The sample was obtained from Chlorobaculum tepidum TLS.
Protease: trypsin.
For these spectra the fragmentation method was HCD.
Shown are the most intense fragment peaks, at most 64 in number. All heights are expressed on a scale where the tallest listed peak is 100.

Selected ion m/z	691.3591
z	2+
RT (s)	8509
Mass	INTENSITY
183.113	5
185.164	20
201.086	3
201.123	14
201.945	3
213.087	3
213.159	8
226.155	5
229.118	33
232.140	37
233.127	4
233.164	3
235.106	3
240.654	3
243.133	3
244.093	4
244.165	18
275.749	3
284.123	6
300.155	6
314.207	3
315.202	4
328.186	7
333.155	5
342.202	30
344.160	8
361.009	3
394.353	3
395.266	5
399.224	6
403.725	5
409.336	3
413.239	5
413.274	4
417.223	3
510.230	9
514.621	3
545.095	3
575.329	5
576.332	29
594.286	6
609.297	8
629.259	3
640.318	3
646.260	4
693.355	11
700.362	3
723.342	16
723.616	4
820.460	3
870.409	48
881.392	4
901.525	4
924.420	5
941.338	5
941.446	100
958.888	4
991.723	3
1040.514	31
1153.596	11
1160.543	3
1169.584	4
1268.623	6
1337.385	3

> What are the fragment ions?
185.164	int LV-CO
201.123	a2
213.159	int LV
229.118	b2
232.140	y2
314.207	a3
328.186	int DLV
333.155	int AFN
342.202	b3
399.224	int DLVA
510.230	y4
609.297	y5
723.342	y6
870.409	y7
924.420	y8-NH3
941.446	y8
1040.514	y9
1153.596	y10
1268.623	y11

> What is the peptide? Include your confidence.
LDLVAFNVYDGR (confident, 99%)

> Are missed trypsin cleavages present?
No missed sites.

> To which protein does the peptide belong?
Coenzyme A biosynthesis bifunctional protein CoaBC (dfp, Q8KFW3), residues 350 to 361.